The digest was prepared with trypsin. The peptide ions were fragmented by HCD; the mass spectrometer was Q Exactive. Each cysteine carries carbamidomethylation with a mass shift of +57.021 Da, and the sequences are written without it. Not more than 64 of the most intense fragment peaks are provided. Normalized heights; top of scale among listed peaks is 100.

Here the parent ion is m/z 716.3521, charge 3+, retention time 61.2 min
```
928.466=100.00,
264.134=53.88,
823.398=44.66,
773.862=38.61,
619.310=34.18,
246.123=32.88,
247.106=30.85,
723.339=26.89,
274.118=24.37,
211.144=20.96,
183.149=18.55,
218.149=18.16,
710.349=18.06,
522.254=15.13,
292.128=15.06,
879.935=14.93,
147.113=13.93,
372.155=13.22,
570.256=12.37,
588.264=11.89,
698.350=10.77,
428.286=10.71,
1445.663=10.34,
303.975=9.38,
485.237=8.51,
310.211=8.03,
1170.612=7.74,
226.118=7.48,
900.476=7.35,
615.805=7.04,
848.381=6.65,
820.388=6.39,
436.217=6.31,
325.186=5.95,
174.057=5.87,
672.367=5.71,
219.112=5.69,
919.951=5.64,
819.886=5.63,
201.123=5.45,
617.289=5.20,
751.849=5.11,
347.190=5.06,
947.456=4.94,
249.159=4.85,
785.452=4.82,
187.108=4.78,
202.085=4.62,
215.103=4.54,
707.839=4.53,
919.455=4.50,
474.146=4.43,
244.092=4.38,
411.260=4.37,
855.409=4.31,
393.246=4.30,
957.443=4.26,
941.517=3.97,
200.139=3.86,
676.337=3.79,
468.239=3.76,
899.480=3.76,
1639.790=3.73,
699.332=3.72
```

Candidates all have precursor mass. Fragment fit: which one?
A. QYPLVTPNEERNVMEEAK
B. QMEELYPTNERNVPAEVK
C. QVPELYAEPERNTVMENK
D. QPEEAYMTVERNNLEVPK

Candidate A. b and y ions matched to peaks: 11 for A, 1 for B, 2 for C and 2 for D.

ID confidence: 99%
Fragment ions: {"y1": 147.11, "PL-CO internal": 183.15, "y2-H2O": 200.14, "y2-NH3": 201.12, "PL internal": 211.14, "y2": 218.15, "NE internal": 244.09, "a2": 264.13, "b2-H2O": 274.12, "b2": 292.13, "PLV internal": 310.21, "y3": 347.19, "b3-NH3": 372.16, "PLVT internal": 411.26, "b4-NH3": 485.24, "y16+++": 619.31, "precursor-H2O+++": 710.35, "y12++": 723.34, "y13++": 773.86, "y7": 820.39, "y14++": 823.40, "y15++": 879.94, "y16-H2O++": 919.46, "y16-NH3++": 919.95, "y16++": 928.47, "y12": 1445.66}